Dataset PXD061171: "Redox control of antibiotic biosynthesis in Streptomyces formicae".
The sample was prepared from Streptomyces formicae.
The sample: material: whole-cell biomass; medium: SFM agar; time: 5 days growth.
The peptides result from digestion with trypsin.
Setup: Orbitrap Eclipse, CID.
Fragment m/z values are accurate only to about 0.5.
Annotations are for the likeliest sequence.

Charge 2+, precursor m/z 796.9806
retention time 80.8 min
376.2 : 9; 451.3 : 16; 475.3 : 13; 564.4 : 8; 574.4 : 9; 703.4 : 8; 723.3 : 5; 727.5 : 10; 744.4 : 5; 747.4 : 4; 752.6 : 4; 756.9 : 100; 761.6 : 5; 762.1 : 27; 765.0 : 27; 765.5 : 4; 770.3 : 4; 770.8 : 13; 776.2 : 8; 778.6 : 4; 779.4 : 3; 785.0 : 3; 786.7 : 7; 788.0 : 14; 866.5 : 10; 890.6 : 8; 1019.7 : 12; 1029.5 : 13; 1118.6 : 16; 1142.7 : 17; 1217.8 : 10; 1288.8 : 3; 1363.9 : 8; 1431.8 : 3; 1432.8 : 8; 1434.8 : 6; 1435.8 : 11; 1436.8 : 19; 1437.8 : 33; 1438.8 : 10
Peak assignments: 1142.7 = b7, 451.3 = y1, 1118.6 = y6, 788.0 = precursor-H2O++, 1029.5 = b6, 475.3 = b2, 1019.7 = y5, 727.5 = y3, 1217.8 = y7, 866.5 = b5, 574.4 = b3, 376.2 = b1, 890.6 = y4, 703.4 = b4, 564.4 = y2
First choice: (tmtpro)-AVVEYYLK(tmtpro)
Match confidence: high, 99%
Also possible: none in contention
Modifications: a TMTpro tag on the N-terminus and a TMTpro tag on K8
Molecular formula: C64[13C]14H123N11[15N]4O19
Intensity explained: 34%
Cleavages seen: 7 of 7
Neutral mass: 1591.947 Da
Peptide ends: one end was not made by the enzyme